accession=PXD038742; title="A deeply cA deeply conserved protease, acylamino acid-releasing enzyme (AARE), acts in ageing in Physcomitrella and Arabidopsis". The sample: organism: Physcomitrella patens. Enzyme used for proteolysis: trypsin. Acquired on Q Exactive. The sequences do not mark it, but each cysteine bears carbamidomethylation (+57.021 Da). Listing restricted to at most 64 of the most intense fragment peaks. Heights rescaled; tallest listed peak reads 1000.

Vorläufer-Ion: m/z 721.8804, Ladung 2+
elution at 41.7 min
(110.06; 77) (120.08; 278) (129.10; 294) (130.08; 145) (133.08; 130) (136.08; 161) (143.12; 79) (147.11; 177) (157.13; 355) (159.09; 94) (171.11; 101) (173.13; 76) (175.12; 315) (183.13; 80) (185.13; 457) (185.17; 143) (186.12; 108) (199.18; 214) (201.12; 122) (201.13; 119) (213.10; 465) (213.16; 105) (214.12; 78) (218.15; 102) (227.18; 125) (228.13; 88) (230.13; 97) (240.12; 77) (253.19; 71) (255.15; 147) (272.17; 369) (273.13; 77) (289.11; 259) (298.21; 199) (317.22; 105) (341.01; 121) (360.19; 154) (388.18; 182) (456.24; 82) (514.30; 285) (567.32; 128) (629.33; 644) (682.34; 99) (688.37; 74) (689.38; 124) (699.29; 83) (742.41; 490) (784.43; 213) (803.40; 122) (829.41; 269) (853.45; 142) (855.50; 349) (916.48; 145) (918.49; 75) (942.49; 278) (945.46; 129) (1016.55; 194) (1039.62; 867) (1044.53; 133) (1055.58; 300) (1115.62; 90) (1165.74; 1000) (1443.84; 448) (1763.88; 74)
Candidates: {"SSNVLLFDSYVAK": "firm, 99%"}
Modified residues: none; Molecular formula: C66H103N15O21; Theoretical neutral mass: 1441.7453 Da; Precursor error: +0.7 ppm; Matched intensity: 23%; Cleavages seen: 9 of 12; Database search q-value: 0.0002; Neutral mass: 1441.746 Da; Stretches of unproven order: S1-N3, S9-Y10
Peak identities:
(110.06; 77)(n/a) (120.08; 278)(F immonium) (129.10; 294)(y1-H2O) (130.08; 145)(n/a) (133.08; 130)(n/a) (136.08; 161)(Y immonium) (143.12; 79)(n/a) (147.11; 177)(y1) (157.13; 355)(n/a) (159.09; 94)(n/a) (171.11; 101)(n/a) (173.13; 76)(n/a) (175.12; 315)(n/a) (183.13; 80)(n/a) (185.13; 457)(n/a) (185.17; 143)(n/a) (186.12; 108)(n/a) (199.18; 214)(n/a) (201.12; 122)(y2-NH3) (201.13; 119)(n/a) (213.10; 465)(n/a) (213.16; 105)(n/a) (214.12; 78)(n/a) (218.15; 102)(y2) (227.18; 125)(n/a) (228.13; 88)(n/a) (230.13; 97)(n/a) (240.12; 77)(n/a) (253.19; 71)(n/a) (255.15; 147)(n/a) (272.17; 369)(n/a) (273.13; 77)(n/a) (289.11; 259)(b3) (298.21; 199)(n/a) (317.22; 105)(y3) (341.01; 121)(n/a) (360.19; 154)(a4) (388.18; 182)(b4) (456.24; 82)(n/a) (514.30; 285)(n/a) (567.32; 128)(y5) (629.33; 644)(n/a) (682.34; 99)(y6) (688.37; 74)(n/a) (689.38; 124)(n/a) (699.29; 83)(n/a) (742.41; 490)(n/a) (784.43; 213)(n/a) (803.40; 122)(n/a) (829.41; 269)(y7) (853.45; 142)(n/a) (855.50; 349)(n/a) (916.48; 145)(n/a) (918.49; 75)(n/a) (942.49; 278)(y8) (945.46; 129)(b9-H2O) (1016.55; 194)(n/a) (1039.62; 867)(n/a) (1044.53; 133)(n/a) (1055.58; 300)(y9) (1115.62; 90)(n/a) (1165.74; 1000)(n/a) (1443.84; 448)(n/a) (1763.88; 74)(n/a)